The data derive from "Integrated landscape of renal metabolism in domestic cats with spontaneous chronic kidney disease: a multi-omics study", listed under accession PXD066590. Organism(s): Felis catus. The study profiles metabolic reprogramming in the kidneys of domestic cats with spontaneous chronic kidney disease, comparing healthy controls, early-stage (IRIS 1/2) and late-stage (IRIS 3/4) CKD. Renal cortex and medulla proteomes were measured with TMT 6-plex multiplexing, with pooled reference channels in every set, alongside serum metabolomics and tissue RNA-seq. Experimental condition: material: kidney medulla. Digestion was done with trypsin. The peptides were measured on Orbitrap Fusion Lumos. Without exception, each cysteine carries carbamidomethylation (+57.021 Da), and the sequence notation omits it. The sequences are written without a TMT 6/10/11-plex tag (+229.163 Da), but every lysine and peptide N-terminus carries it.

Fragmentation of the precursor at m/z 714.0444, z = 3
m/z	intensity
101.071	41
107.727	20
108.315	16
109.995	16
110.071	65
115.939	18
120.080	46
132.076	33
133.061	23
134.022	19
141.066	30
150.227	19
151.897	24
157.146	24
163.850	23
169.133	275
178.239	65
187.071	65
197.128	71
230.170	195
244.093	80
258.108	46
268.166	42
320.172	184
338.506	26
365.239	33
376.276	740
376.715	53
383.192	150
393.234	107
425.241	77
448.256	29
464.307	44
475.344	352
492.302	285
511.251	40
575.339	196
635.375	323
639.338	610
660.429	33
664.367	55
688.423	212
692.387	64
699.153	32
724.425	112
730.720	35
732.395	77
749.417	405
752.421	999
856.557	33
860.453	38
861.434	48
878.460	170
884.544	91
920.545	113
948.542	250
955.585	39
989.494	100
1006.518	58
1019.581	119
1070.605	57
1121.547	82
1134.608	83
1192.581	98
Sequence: YVM(ox)LPVADQENCVK, probability 99%
Modified residues: oxidation on M3
Chemical formula: C88[13C]8H156N20[15N]2O28S2
Error: +0.2 ppm
Explained intensity: 87%
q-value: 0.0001
Measured neutral mass: 2139.111 Da
Residues the ladder does not order: P5-V6
Peak annotations: 752.421: b4 | 376.276: y1 | 639.338: b3 | 749.417: y4 | 475.344: y2 | 635.375: y3 | 492.302: b2 | 169.133: internal-PV-CO | 948.542: b6 | 688.423: b4-CH4SO | 575.339: b3-CH4SO | 230.170: cleaved tag | 878.460: y5 | 383.192: internal-PVAD | 1019.581: b7 | 920.545: a6 | 724.425: a4 | 393.234: b1 | 989.494: y6-NH3 | 1192.581: y8 | 884.544: b6-CH4SO | 1134.608: b8 | 1121.547: y7 | 244.093: internal-DQ | 732.395: y4-NH3 | 197.128: internal-PV | 187.071: internal-AD | 1006.518: y6 | 1070.605: b8-CH4SO | 861.434: y5-NH3 | 258.108: internal-QE | 464.307: a2 | 268.166: internal-PVA | 101.071: imm. Q | 511.251: internal-PVADQ | 955.585: b7-CH4SO | 860.453: y5-H2O | 365.239: a1